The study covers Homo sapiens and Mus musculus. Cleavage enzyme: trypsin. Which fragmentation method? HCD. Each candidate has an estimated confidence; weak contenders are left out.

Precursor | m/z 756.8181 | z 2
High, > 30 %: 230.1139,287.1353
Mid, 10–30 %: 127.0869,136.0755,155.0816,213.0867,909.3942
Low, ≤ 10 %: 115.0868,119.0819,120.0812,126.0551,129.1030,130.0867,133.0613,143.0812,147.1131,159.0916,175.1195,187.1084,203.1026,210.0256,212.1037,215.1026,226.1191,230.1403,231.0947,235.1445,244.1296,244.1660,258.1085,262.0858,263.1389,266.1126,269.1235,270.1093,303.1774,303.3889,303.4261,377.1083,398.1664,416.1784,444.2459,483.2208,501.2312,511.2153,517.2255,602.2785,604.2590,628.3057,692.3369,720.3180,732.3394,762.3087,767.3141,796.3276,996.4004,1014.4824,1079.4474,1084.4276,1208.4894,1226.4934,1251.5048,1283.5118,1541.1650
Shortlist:
1. AADKDTC(cam)FSTEGPN (0.99)
Formula: C61H93N17O26S
Calculated mass: 1511.6198 Da
Precursor error: +1.2 ppm
Source protein: Albumin (Alb, P07724)
Position in protein: 585-598
Observed mass: 1511.622 Da
Cleavage: one end was not made by the enzyme
Fragment annotation: 230.1139 y2, 287.1353 y3, 155.0816 int. GP, 127.0869 int. GP-CO, 213.0867 y2-NH3, 270.1093 y3-NH3, 133.0613 y1, 120.0812 Imm-F, 501.2312 b5, 602.2785 b6, 762.3087 b7, 416.1784 y4, 517.2255 y5, 1283.5118 b12, 1226.4934 b11, 143.0812 b2, 1208.4894 b11-H2O, 604.2590 y6, 244.1296 int. DK, 212.1037 y2-H2O, 398.1664 y4-H2O, 115.0868 a2, 262.0858 int. TC(cam), 258.1085 b3, 1079.4474 b10-H2O, 483.2208 b5-H2O, 269.1235 y3-H2O